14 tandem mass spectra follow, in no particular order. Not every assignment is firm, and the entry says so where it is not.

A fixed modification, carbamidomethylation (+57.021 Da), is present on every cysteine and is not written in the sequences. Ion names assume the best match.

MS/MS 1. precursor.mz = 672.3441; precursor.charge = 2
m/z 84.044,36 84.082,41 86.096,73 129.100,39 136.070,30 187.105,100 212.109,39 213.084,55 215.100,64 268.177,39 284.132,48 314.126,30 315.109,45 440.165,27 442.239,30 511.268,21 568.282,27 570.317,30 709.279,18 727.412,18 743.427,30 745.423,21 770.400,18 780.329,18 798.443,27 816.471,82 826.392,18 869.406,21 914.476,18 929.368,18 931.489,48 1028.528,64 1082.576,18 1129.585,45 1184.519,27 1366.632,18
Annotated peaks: 745.423 (y7), 816.471 (y8 +A), 931.489 (y9 +D), 1028.528 (y10 +P), 1129.585 (y11 +T), 215.100 (b2 +DV), 442.239 (y4-H2O), 727.412 (y7-H2O), 798.443 (y8-H2O), 187.105 (a2), 86.096 (immonium L/I)
Suggested sequence: DVTPDATLAVADR
ID confidence: fairly confident
Monoisotopic mass: 1342.6729 Da | Species: Escherichia coli

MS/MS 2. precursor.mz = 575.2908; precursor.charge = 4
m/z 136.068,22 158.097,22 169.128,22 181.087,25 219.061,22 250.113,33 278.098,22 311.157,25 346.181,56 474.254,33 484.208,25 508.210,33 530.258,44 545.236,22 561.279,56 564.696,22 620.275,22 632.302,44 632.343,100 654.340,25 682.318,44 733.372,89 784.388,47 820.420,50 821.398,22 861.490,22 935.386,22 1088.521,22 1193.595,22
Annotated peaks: 346.181 (y3 +GNR), 561.279 (y5 +SQ), 632.302 (y6 +A), 733.372 (y7 +T), 682.318 (b5), 1088.521 (b9-NH3)
Suggested sequence: NYYQLPVVQSGTQSTASQGNR
ID confidence: fairly confident
Monoisotopic mass: 2297.1036 Da | Species: Escherichia coli

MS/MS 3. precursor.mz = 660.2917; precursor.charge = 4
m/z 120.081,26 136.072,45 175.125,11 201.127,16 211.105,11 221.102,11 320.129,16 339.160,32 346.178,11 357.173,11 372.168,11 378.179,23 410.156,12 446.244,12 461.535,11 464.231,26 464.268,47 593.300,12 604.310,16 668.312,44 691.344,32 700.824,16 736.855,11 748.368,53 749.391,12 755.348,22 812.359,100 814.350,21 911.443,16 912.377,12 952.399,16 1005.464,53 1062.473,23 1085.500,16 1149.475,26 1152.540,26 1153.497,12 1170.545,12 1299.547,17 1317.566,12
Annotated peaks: 668.312 (y6), 755.348 (y7 +S), 378.179 (y7++), 812.359 (y8 +G), 1062.473 (y10 +SY), 1149.475 (y11 +S), 357.173 (b3 +EVQ), 1170.545 (b10), 1317.566 (b11 +M(+15.99)), 446.244 (y4-H2O), 604.310 (y6-CH4SO), 211.105 (b2-H2O), 339.160 (b3-H2O), 1005.464 (b9-H2O), 1152.540 (b10-H2O), 1153.497 (b10-NH3), 1299.547 (b11-H2O), 700.824 (b12-H2O++), 201.127 (a2), 320.129 (int(M(+15.99)TA)), 120.081 (immonium F)
Suggested sequence: EVQVSHEVDFM(+15.99)TASSYGSGM(+15.99)STTR
ID confidence: fairly confident
Monoisotopic mass: 2637.1323 Da | Species: Escherichia coli

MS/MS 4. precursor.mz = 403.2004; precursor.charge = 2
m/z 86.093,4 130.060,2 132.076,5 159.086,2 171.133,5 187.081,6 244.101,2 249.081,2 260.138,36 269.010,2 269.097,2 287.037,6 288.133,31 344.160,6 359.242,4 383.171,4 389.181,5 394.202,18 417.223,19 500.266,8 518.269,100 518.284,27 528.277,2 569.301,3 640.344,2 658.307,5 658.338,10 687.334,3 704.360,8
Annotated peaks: 417.223 (y4), 518.269 (y5 +T), 704.360 (y6 +W), 288.133 (b2 +TW), 389.181 (b3 +T), 500.266 (y5-H2O), 687.334 (y6-NH3), 344.160 (y6-NH3++), 260.138 (a2), 394.202 (precursor-H2O++)
Suggested sequence: TWTGQGR
ID confidence: fairly confident
Monoisotopic mass: 804.3879 Da

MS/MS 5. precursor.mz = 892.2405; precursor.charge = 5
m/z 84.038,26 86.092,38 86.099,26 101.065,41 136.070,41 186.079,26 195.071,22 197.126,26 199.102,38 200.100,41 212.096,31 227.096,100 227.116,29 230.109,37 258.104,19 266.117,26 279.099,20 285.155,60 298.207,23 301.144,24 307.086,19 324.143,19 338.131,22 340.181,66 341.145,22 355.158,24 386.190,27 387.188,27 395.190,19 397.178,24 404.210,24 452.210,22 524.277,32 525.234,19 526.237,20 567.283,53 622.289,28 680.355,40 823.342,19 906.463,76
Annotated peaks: 404.210 (y3 +QEK), 567.283 (y4 +Y), 680.355 (y5 +L), 906.463 (y7 +PE), 285.155 (b3 +VGQ), 387.188 (y3-NH3), 341.145 (int(NPE)), 355.158 (int(QPE)), 86.099 (immonium L/I)
Suggested sequence: VGQIDGEAWHQFSQQYNAQTQALLAQPEIANNPELYQEK
ID confidence: tentative

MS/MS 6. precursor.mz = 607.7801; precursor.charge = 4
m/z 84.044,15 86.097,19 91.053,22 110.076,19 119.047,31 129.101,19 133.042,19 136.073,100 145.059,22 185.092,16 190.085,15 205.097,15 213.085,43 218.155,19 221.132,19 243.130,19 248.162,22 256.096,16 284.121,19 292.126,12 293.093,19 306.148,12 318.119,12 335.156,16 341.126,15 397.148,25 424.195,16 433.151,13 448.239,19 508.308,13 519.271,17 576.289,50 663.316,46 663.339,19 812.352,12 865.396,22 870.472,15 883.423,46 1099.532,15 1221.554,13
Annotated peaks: 335.156 (y2 +CR), 448.239 (y3 +L), 519.271 (y4 +A), 576.289 (y5 +G), 663.316 (y6 +S), 883.423 (y8 +GY), 870.472 (b7), 1099.532 (b9 +ND), 318.119 (y2-NH3), 865.396 (y8-H2O), 84.044 (immonium E-H2O), 86.097 (immonium L/I), 110.076 (immonium H), 136.073 (immonium Y)
Suggested sequence: KLEHYAQNDPDAYGYSGALCR
ID confidence: fairly confident
Monoisotopic mass: 2427.0914 Da | Species: Escherichia coli

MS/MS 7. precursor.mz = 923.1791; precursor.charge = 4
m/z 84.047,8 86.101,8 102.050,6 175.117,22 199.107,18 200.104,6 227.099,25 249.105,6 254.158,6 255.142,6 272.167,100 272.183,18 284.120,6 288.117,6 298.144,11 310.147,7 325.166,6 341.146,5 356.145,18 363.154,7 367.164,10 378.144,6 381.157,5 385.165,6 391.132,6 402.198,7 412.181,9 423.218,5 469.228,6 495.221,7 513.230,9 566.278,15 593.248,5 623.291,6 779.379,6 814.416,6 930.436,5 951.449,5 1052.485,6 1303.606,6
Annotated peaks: 175.117 (y1 +R), 272.167 (y2 +P), 814.416 (y7), 199.107 (b2 +TP), 385.165 (b4 +EG), 513.230 (b5 +Q), 1052.485 (b10), 254.158 (y2-H2O), 255.142 (y2-NH3), 367.164 (b4-H2O), 495.221 (b5-H2O), 284.120 (int(PEG)), 288.117 (int(EAS)), 356.145 (int(PEE)), 412.181 (int(PEGQ)), 469.228 (int(PEEI))
Suggested sequence: TPEGQAPEEIIM(+15.99)DQHEEIEAVEPEASAEQVDPR
ID confidence: tentative

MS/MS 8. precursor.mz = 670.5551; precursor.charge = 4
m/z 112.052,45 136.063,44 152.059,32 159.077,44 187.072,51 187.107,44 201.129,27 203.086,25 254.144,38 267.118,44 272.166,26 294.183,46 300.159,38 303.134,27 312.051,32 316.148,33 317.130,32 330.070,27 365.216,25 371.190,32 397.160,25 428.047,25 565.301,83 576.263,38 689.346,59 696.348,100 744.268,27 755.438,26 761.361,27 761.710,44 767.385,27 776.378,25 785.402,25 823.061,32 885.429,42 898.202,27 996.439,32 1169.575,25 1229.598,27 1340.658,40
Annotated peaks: 294.183 (y2 +FK), 365.216 (y3 +A), 565.301 (y5 +AE), 696.348 (y6 +M), 767.385 (y7 +A), 187.072 (b2 +DA), 300.159 (b3 +I), 371.190 (b4 +A), 159.077 (a2), 272.166 (a3), 317.130 (int(NAM))
Suggested sequence: DAIATVNKQEDANFS(+79.97)NNAMAEAFK
ID confidence: leaning
Competing matches: DAIAT(+79.97)VNKQEDANFSNNAMAEAFK (doubtful)
Too few site-determining ions to place the modification firmly.
Species: Escherichia coli

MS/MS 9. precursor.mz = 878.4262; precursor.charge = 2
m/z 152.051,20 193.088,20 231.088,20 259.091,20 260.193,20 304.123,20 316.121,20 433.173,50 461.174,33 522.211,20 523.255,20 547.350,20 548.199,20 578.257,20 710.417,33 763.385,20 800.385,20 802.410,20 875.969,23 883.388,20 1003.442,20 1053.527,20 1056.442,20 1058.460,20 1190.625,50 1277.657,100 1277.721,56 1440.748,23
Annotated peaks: 547.350 (y5), 710.417 (y6 +Y), 1190.625 (y10), 1277.657 (y11 +S), 259.091 (b2 +EE), 316.121 (b3 +G), 461.174 (b4-H2O), 548.199 (b5-H2O)
Suggested sequence: EEGYSFDFAYTSVLK
ID confidence: fairly confident
Monoisotopic mass: 1754.8039 Da | Species: Escherichia coli

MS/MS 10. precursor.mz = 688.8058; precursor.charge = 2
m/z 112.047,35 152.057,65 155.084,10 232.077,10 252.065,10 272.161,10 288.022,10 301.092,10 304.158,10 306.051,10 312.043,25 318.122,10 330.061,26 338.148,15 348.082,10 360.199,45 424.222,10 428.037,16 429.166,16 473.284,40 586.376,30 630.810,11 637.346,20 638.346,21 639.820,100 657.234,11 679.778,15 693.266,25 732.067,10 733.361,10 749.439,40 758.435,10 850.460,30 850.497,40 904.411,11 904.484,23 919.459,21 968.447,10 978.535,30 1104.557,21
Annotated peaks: 360.199 (y3 +GQR), 473.284 (y4 +L), 586.376 (y5 +I), 749.439 (y6 +Y), 978.535 (y8 +QT), 301.092 (b3-H3PO4), 693.266 (b6-H3PO4), 639.820 (precursor-H3PO4++)
Suggested sequence: GT(+79.97)CQTYILGQR
ID confidence: confident
Monoisotopic mass: 1375.5956 Da | Species: Escherichia coli

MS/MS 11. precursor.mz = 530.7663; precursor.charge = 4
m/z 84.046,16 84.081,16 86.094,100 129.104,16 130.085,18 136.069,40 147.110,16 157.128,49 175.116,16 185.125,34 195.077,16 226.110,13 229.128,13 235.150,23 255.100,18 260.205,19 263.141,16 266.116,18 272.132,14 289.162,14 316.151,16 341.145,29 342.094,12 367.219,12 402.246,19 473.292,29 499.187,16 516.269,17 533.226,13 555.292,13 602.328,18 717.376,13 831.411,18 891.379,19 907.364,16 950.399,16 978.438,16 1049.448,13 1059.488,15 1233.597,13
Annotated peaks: 175.116 (y1 +R), 289.162 (y2 +N), 402.246 (y3 +L), 473.292 (y4 +A), 602.328 (y5 +E), 831.411 (y7 +ND), 263.141 (b2 +VY), 272.132 (y2-NH3), 341.145 (int(PQD)), 84.046 (immonium E-H2O), 86.094 (immonium L/I)
Suggested sequence: VYLNPQDCSVINDEALNR
ID confidence: fairly confident
Monoisotopic mass: 2119.0004 Da | Species: Escherichia coli

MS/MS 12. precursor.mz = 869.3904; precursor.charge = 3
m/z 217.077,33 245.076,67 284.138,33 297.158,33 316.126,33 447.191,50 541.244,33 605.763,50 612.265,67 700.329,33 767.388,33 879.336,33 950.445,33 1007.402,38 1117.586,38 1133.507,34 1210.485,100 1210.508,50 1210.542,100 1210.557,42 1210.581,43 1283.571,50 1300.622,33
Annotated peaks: 879.336 (y8), 1210.508 (y11 +PAY), 605.763 (y11++), 245.076 (b2 +DE), 612.265 (b6), 1283.571 (b12), 1007.402 (b9-NH3), 297.158 (int(APQ)), 447.191 (int(PAYD))
Suggested sequence: DEAPQAPWEGTTIPAYDGWSDDGK
ID confidence: tentative

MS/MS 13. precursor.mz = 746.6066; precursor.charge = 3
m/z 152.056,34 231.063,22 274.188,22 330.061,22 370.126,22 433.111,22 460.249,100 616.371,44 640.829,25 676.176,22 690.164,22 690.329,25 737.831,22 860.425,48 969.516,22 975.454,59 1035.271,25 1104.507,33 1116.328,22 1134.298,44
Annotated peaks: 274.188 (y2 +VR), 460.249 (y4 +GE), 860.425 (y8), 975.454 (y9 +D), 1104.507 (y10 +E), 231.063 (b2 +DD), 1035.271 (b8), 1134.298 (b9 +V), 1116.328 (b9-H2O)
Suggested sequence: DDDS(+79.97)YDEDVEDDEGVGEVR
ID confidence: tentative
Competing matches: DDDSY(+79.97)DEDVEDDEGVGEVR (doubtful)
Too few site-determining ions to place the modification firmly.
Species: Escherichia coli

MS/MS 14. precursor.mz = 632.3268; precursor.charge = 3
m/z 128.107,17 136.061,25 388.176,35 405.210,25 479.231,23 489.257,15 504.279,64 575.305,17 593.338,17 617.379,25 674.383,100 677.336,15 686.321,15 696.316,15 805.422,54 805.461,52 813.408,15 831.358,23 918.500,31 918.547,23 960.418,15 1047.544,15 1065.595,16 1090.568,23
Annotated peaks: 405.210 (y3 +TER), 504.279 (y4 +V), 674.383 (y6 +GL), 805.422 (y7 +M), 918.500 (y8 +L), 960.418 (b9-NH3)
Suggested sequence: VTTENGEVFLMGLVTER
ID confidence: fairly confident
Monoisotopic mass: 1893.9506 Da | Species: Escherichia coli

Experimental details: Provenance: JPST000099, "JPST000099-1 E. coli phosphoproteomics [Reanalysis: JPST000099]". Sample source (organism): Escherichia coli. The proteins were cleaved with trypsin. The measurements were made on TripleTOF 5600.